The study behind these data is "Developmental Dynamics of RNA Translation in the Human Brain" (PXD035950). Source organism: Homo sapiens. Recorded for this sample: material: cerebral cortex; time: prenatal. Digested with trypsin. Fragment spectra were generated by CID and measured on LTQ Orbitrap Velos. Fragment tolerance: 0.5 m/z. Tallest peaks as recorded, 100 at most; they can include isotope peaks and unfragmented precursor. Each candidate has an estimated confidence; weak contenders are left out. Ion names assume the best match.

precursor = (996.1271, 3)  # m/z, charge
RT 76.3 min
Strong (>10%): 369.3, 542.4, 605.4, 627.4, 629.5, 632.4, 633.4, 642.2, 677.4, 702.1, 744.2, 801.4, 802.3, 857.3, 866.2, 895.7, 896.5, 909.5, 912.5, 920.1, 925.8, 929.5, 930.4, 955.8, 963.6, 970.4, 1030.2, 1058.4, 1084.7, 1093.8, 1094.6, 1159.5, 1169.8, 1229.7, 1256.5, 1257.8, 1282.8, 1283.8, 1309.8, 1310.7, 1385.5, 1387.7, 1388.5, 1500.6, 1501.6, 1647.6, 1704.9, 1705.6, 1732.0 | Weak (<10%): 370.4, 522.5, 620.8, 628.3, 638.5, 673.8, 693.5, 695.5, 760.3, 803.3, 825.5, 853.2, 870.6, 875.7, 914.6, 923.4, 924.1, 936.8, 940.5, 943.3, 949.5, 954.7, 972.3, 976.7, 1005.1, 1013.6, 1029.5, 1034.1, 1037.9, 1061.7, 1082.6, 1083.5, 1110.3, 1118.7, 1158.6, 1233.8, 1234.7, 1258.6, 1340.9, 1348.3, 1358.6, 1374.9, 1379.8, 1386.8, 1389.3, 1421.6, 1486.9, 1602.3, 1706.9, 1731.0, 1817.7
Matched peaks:
y6 633.4
y16++ 673.8
y33++ 1229.7
y37+++ 972.3
b6 627.4
b10 895.7
b26++ 949.5
b35+++ 866.2
y11-H2O 1013.6
y13-NH3 1158.6
y17-H2O 1385.5
b26-H2O++ 940.5
b10 13C 896.5
Best match: AAEKQVPGGGGGGGSGGGGGSGGGGSGGGRGAGGEENK at M+1
Estimated confidence: 30%
Other candidates: none of these, 70%
Neutral mass: 2985.359 Da (M+1 peak)